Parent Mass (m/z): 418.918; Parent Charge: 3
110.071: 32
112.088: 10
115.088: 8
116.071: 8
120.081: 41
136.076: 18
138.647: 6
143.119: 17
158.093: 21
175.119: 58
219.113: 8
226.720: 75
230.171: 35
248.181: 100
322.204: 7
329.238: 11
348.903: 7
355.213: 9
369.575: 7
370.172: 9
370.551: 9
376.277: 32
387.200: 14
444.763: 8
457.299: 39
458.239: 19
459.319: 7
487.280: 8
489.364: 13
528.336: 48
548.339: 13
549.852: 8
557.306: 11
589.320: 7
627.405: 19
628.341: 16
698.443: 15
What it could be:
  [+229.1629]-VQAVAVAPDR (prob. 0.90)
Modified residues: a TMT 6/10/11-plex tag on the N-terminus | Formula: C52[13C]4H96N15[15N]O16 | Backbone bonds with an ion: 8 of 9 | Measured neutral mass: 1253.732 Da | Stretches of unproven order: P8-D9
Assignments:
imm. R-NH3 112.088
y1-NH3 158.093
y1 175.119
whole tag 230.171
b1 329.238
y3-NH3 370.172
y3 387.200
b2 457.299
y4 458.239
b3 528.336
y5 557.306
b4 627.405
y6 628.341
b5 698.443

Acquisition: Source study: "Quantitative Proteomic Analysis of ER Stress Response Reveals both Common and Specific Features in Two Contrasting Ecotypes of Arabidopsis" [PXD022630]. Sample from Arabidopsis thaliana. The sample: material: whole seedlings. Digestion enzyme: trypsin. For these measurements the instrument was Q Exactive and fragmentation was done by HCD.